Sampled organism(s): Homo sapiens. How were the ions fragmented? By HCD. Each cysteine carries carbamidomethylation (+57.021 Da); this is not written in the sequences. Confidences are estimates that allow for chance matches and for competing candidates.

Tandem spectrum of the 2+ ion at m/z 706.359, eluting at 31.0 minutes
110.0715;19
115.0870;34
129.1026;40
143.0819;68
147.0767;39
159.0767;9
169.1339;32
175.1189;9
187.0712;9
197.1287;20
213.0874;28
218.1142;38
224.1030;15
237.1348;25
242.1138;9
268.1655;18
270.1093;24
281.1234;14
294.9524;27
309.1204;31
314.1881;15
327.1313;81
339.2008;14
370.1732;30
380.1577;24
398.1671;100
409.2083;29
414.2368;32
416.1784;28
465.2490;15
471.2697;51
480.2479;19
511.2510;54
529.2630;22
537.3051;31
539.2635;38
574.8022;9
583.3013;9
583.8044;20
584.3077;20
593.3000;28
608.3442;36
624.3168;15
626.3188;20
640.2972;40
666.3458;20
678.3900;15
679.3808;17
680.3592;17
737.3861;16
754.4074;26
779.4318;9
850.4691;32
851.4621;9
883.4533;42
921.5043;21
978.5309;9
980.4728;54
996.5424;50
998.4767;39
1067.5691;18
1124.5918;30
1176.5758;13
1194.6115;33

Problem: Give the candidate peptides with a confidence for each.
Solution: EGTGALEKPDPVAAG 99%

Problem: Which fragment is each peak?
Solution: internal AA-CO = 115.0870 | internal AA = 143.0819 | y2 = 147.0767 | a2 = 159.0767 | internal PV-CO = 169.1339 | b2 = 187.0712 | internal PV = 197.1287 | internal PD = 213.0874 | y3 = 218.1142 | internal PVA = 268.1655 | b3-H2O = 270.1093 | b4-H2O = 327.1313 | internal PVAA = 339.2008 | b5-H2O = 398.1671 | internal PDPV = 409.2083 | y5 = 414.2368 | b5 = 416.1784 | internal PDPVA = 480.2479 | b6-H2O = 511.2510 | b6 = 529.2630 | b11-H2O^2 = 539.2635 | b13-H2O^2 = 624.3168 | y7 = 626.3188 | b7-H2O = 640.2972 | y8-NH3 = 737.3861 | y8 = 754.4074 | b9 = 883.4533 | y10-H2O = 978.5309 | b10-H2O = 980.4728 | y10 = 996.5424 | b10 = 998.4767 | y11 = 1067.5691 | y12 = 1124.5918 | b12-H2O = 1176.5758 | b12 = 1194.6115

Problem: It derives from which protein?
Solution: Zinc finger protein 764 (ZNF764, Q96H86), residues 116 to 130; the same sequence is also encoded elsewhere (other genes: 1).

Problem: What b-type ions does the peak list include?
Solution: b2, b5, b6, b9, b10 and b12.